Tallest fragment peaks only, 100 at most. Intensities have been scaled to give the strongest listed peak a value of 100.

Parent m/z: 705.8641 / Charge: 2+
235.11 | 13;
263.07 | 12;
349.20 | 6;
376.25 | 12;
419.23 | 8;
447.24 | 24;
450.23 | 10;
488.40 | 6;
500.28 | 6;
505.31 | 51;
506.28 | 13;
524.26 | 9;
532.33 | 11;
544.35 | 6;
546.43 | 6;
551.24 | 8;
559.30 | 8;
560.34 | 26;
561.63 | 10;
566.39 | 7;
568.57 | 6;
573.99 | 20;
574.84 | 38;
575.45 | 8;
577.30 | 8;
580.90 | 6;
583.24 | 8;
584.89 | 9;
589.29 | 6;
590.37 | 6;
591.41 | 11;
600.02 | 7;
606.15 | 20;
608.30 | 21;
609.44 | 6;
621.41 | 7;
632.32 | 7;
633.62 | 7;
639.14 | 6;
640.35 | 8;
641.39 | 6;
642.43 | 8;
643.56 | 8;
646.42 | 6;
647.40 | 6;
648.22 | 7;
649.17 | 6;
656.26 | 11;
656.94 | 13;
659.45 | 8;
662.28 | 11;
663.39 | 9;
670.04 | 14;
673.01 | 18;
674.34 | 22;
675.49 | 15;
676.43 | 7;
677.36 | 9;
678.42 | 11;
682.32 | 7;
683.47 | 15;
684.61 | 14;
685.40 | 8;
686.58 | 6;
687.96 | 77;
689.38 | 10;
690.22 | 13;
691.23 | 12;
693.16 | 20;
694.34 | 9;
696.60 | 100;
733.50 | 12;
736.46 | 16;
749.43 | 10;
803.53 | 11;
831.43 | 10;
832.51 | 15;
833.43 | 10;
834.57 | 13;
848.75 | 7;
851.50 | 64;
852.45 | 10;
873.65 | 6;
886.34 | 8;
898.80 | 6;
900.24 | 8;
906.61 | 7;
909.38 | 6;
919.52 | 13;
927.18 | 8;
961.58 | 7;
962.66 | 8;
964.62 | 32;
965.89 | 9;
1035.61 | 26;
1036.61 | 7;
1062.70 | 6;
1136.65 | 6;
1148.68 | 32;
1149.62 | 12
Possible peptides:
- YVIALDQGTTSSR 0.45
- YVLAIDQGTTSSR 0.45
- YIVALDQGTTSSR 0.10
Measured neutral mass: 1409.714 Da
Fragment ions under the best match: y3 349.20, b3 376.25, b4 447.24, y4 450.23, y5 551.24, b5 560.34, y11(2+) 574.84, y6-17 591.41, y6 608.30, y6 iso1 609.44, p-18(2+) 696.60, y7 736.46, b7 803.53, a8 832.51, y8 851.50, y8 iso1 852.45, b9 961.58, y9 964.62, y10 1035.61, y10 iso1 1036.61, b10 1062.70, y11 1148.68

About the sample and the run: Proteins were cut into peptides with trypsin. Fragments were measured at unit resolution, so match them within 0.5 m/z.